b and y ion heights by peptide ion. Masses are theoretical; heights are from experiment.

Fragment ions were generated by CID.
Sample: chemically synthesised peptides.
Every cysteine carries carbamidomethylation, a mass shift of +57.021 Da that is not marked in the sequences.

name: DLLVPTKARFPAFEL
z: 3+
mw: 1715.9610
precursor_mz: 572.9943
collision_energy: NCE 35
Mz: [229.118, 261.145, 342.202, 384.237, 408.213, 440.240, 441.271, 475.758, 479.250, 497.806, 538.324, 539.806, 576.303, 590.330, 638.856, 639.371, 655.385, 688.390, 723.371, 728.919, 744.932, 767.466, 793.440, 801.474, 838.503, 879.472, 950.509, 994.604, 1078.604, 1141.673]
intensity: [11.36, 2.41, 11.21, 0.56, 2.18, 1.15, 11.98, 1.43, 1.97, 4.21, 4.46, 0.82, 0.21, 0.83, 23.68, 27.69, 7.42, 38.33, 1.66, 32.98, 92.38, 1.78, 100.00, 1.45, 0.31, 0.25, 0.24, 0.10, 0.04, 0.03]
ion: ["b2", "y2", "b3", "b7^2", "y3", "y7^2", "b4", "y8^2", "y4", "b9^2", "b5", "y9^2", "y5", "y10^2", "y11^2", "b6", "b12^2", "y12^2", "y6", "b13^2", "y13^2", "b7", "b14^2", "y14^2", "b8", "y7", "y8", "b9", "y9", "b10"]

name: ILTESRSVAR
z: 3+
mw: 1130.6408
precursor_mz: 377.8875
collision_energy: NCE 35
Mz: [173.116, 175.119, 227.175, 246.156, 294.682, 328.223, 338.198, 345.224, 350.703, 394.219, 402.720, 432.257, 443.753, 453.244, 457.266, 479.272, 509.786, 544.298, 588.358, 675.390, 700.399, 787.431, 804.432, 886.499]
intensity: [0.14, 0.40, 10.84, 0.26, 0.05, 0.63, 5.78, 0.18, 0.65, 0.12, 2.79, 0.84, 1.94, 100.00, 0.51, 0.12, 10.61, 0.05, 0.01, 0.01, 0.09, 0.02, 0.01, 0.01]
ion: ["y3^2", "y1", "b2", "y2", "y5^2", "b3", "y6^2", "y3", "b6^2", "b7^2", "y7^2", "y4", "b8^2", "y8^2", "b4", "b9^2", "y9^2", "b5", "y5", "y6", "b6", "b7", "y7", "b8"]

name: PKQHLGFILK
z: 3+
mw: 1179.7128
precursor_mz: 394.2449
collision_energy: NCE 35
Mz: [147.113, 187.144, 226.155, 246.140, 260.197, 289.189, 302.682, 331.193, 345.731, 354.214, 373.281, 404.727, 414.261, 461.269, 478.290, 491.272, 517.811, 520.349, 542.337, 577.371, 604.357, 661.378, 690.455, 808.446, 827.514, 921.531, 955.572]
intensity: [39.79, 14.43, 18.54, 28.71, 20.10, 13.53, 91.65, 24.39, 32.32, 20.59, 86.77, 16.33, 22.46, 69.78, 34.30, 36.01, 100.00, 22.75, 94.92, 91.21, 7.87, 1.59, 23.02, 2.10, 4.39, 7.34, 1.98]
ion: ["y1", "y3^2", "b2", "b4^2", "y2", "y5^2", "b5^2", "b6^2", "y6^2", "b3", "y3", "b7^2", "y7^2", "b8^2", "y8^2", "b4", "b9^2", "y4", "y9^2", "y5", "b5", "b6", "y6", "b7", "y7", "b8", "y8"]

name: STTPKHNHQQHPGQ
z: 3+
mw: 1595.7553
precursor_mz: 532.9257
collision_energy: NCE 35
Mz: [147.076, 189.087, 204.098, 290.135, 301.151, 347.667, 383.696, 387.187, 416.196, 438.210, 452.225, 473.218, 515.282, 541.747, 566.268, 580.284, 605.795, 648.813, 652.341, 654.321, 694.327, 697.340, 704.845, 725.850, 755.369, 766.384, 831.386, 903.443, 945.429, 1031.502, 1082.487, 1159.560, 1296.619]
intensity: [0.05, 1.33, 3.29, 2.04, 42.75, 0.56, 0.78, 0.32, 2.85, 3.01, 4.69, 7.65, 35.69, 1.78, 1.52, 1.90, 1.73, 100.00, 0.46, 37.48, 3.89, 2.03, 18.92, 17.88, 0.89, 1.25, 0.67, 0.35, 0.28, 0.04, 0.50, 0.20, 0.05]
ion: ["y1", "b2", "y2", "b3", "y3", "y6^2", "b7^2", "b4", "y7^2", "y4", "b8^2", "y8^2", "b5", "y9^2", "y5", "b10^2", "y10^2", "b11^2", "b6", "y11^2", "y6", "b12^2", "y12^2", "b13^2", "y13^2", "b7", "y7", "b8", "y8", "b9", "y9", "b10", "b11"]

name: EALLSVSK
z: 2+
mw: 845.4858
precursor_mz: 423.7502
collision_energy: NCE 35
Mz: [147.113, 201.087, 234.145, 267.168, 314.171, 323.710, 333.213, 359.229, 420.245, 514.287, 533.329, 613.356, 646.413, 700.388, 717.451]
intensity: [13.13, 3.33, 100.00, 0.28, 3.85, 17.59, 29.15, 0.24, 8.45, 0.61, 33.50, 0.09, 14.15, 0.63, 0.08]
ion: ["y1", "b2", "y2", "y5^2", "b3", "y6^2", "y3", "y7^2", "y4", "b5", "y5", "b6", "y6", "b7", "y7"]

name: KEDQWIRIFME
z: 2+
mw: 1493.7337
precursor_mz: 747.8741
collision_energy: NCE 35
Mz: [258.145, 279.101, 344.158, 348.181, 373.172, 426.169, 478.751, 501.230, 535.293, 539.253, 608.827, 619.305, 674.348, 687.310, 695.354, 800.394, 808.439, 956.495, 994.518, 1069.579, 1122.576, 1216.647, 1237.603, 1347.688, 1366.646]
intensity: [3.64, 10.22, 0.60, 0.51, 19.76, 3.90, 10.74, 3.05, 9.92, 3.39, 54.10, 2.60, 100.00, 9.27, 57.76, 16.13, 33.06, 18.12, 30.32, 17.32, 39.67, 13.60, 28.05, 3.51, 25.71]
ion: ["b2", "y2", "b5^2", "y5^2", "b3", "y3", "b7^2", "b4", "b8^2", "y4", "b9^2", "y9^2", "b10^2", "b5", "y5", "b6", "y6", "b7", "y7", "b8", "y8", "b9", "y9", "b10", "y10"]

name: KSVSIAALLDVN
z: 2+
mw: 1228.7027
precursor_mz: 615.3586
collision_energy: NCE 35
Mz: [216.134, 232.129, 315.203, 329.200, 347.156, 385.742, 402.235, 442.284, 460.240, 499.798, 515.319, 549.332, 573.324, 586.356, 644.361, 657.393, 715.398, 770.477, 828.483, 883.561, 915.515, 998.588, 1014.583, 1097.656, 1101.615]
intensity: [1.00, 11.69, 3.52, 3.78, 23.43, 1.83, 4.67, 9.45, 58.69, 58.01, 44.70, 100.00, 56.30, 31.03, 19.30, 65.43, 32.01, 96.09, 5.71, 91.06, 8.26, 77.88, 0.98, 88.82, 1.06]
ion: ["b2", "y2", "b3", "b7^2", "y3", "b8^2", "b4", "b9^2", "y4", "b10^2", "b5", "b11^2", "y5", "b6", "y6", "b7", "y7", "b8", "y8", "b9", "y9", "b10", "y10", "b11", "y11"]

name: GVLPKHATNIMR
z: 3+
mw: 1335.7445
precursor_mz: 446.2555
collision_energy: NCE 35
Mz: [157.097, 175.119, 210.125, 248.168, 267.147, 270.181, 306.159, 316.698, 352.216, 353.189, 367.234, 402.740, 419.243, 421.719, 459.761, 485.766, 495.329, 516.303, 533.286, 534.293, 581.824, 590.835, 632.388, 634.334, 640.369, 703.425, 705.371, 804.473, 842.430, 918.516, 970.525]
intensity: [5.55, 1.75, 0.16, 0.43, 0.25, 6.64, 2.69, 4.70, 1.71, 2.26, 2.45, 2.55, 4.47, 20.69, 1.48, 2.75, 1.04, 1.69, 8.47, 100.00, 3.42, 54.98, 2.73, 6.55, 2.17, 1.04, 3.24, 0.20, 6.15, 0.01, 0.12]
ion: ["b2", "y1", "y3^2", "b5^2", "y4^2", "b3", "y2", "b6^2", "b7^2", "y6^2", "b4", "b8^2", "y3", "y7^2", "b9^2", "y8^2", "b5", "b10^2", "y4", "y9^2", "b11^2", "y10^2", "b6", "y5", "y11^2", "b7", "y6", "b8", "y7", "b9", "y8"]

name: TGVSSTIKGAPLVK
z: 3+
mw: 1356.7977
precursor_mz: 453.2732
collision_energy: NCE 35
Mz: [147.113, 159.076, 180.136, 228.663, 246.181, 258.145, 264.181, 345.177, 356.739, 359.265, 387.721, 413.281, 416.232, 456.318, 463.805, 500.277, 527.355, 533.257, 550.837, 556.819, 584.377, 600.372, 606.353, 628.882, 646.341, 712.472, 774.436, 825.556, 831.457, 902.494, 926.603, 999.547, 1013.635, 1100.667, 1112.631]
intensity: [0.67, 7.48, 0.07, 0.42, 0.47, 5.45, 0.17, 0.82, 1.66, 0.20, 0.34, 0.99, 0.37, 0.39, 0.71, 0.29, 0.68, 1.11, 61.96, 0.57, 4.49, 100.00, 0.41, 62.50, 0.48, 0.95, 0.09, 0.14, 0.11, 0.12, 0.08, 0.01, 0.01, 0.01, 0.20]
ion: ["y1", "b2", "y3^2", "y4^2", "y2", "b3", "y5^2", "b4", "y7^2", "y3", "b8^2", "y8^2", "b9^2", "y4", "y9^2", "b11^2", "y5", "b6", "y11^2", "b12^2", "y6", "y12^2", "b13^2", "y13^2", "b7", "y7", "b8", "y8", "b9", "b10", "y9", "b11", "y10", "y11", "b12"]

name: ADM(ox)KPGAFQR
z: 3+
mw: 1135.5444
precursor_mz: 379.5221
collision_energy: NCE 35
Mz: [152.092, 175.119, 187.071, 225.627, 231.604, 261.145, 280.131, 289.656, 303.178, 308.642, 334.107, 338.182, 344.160, 402.230, 417.694, 450.246, 462.202, 475.747, 481.724, 521.283, 533.261, 559.254, 578.305, 616.276, 675.357, 687.313, 803.452, 834.381]
intensity: [0.13, 0.92, 8.48, 3.04, 0.10, 0.67, 1.30, 0.28, 6.59, 0.23, 1.97, 4.68, 1.26, 12.02, 0.57, 5.55, 0.55, 100.00, 0.28, 1.59, 32.20, 0.69, 1.45, 0.41, 7.03, 0.94, 0.18, 0.07]
ion: ["y2^2", "y1", "b2", "y3^2", "b4^2", "y4^2", "b5^2", "y5^2", "y2", "b6^2", "b3", "y6^2", "b7^2", "y7^2", "b8^2", "y3", "b4", "y8^2", "b9^2", "y4", "y9^2", "b5", "y5", "b6", "y6", "b7", "y7", "b8"]